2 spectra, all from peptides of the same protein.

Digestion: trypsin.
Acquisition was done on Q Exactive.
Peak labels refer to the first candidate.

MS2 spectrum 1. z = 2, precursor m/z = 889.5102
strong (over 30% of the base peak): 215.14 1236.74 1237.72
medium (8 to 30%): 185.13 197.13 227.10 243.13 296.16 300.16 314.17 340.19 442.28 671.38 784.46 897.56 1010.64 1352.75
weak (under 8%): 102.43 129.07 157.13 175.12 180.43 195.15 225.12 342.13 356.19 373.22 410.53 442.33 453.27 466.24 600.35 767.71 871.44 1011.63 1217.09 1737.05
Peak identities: 157.13 internal-IA-CO; 175.12 y_1+; 185.13 internal-IA; 215.14 a_2+; 225.12 b_2-H2O+; 227.10 internal-PE; 243.13 b_2+; 296.16 b_3-H2O+; 300.16 internal-ALD; 314.17 b_3+; 340.19 internal-PEL; 342.13 internal-DPE; 356.19 y_3-NH3+; 373.22 y_3+; 453.27 internal-PELL; 600.35 y_5+; 671.38 y_6+; 784.46 y_7+; 897.56 y_8+; 1010.64 y_9+; 1236.74 y_11+
Assignment: EIALDPELLIAVQPTR
Reliability: confident, 99%

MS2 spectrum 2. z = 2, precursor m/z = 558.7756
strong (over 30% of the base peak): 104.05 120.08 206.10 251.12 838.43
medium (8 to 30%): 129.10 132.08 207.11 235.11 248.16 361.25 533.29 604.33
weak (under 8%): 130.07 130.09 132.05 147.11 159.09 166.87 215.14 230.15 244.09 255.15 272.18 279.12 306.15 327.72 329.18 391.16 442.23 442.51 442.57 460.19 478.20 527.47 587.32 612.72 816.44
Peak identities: 104.05 immonium M; 120.08 immonium F; 129.10 y_1-H2O+; 130.09 y_1-NH3+; 147.11 y_1+; 207.11 internal-FS-CO; 215.14 internal-IT; 230.15 y_2-H2O+; 235.11 internal-FS; 244.09 internal-AGD; 248.16 y_2+; 251.12 a_2+; 279.12 b_2+; 306.15 internal-SFA; 361.25 y_3+; 391.16 internal-FAGD; 533.29 y_5+; 604.33 y_6+; 838.43 y_8+
Assignment: MFSFAGDITK
Reliability: confident, 99%

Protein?
ABC transporter domain-containing protein (HMPREF9195_00119, A0AA87NUA9, Treponema medium).

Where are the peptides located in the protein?
MFSFAGDITK (369-378), EIALDPELLIAVQPTR (408-423).

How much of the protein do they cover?
26 of 501 residues (5%).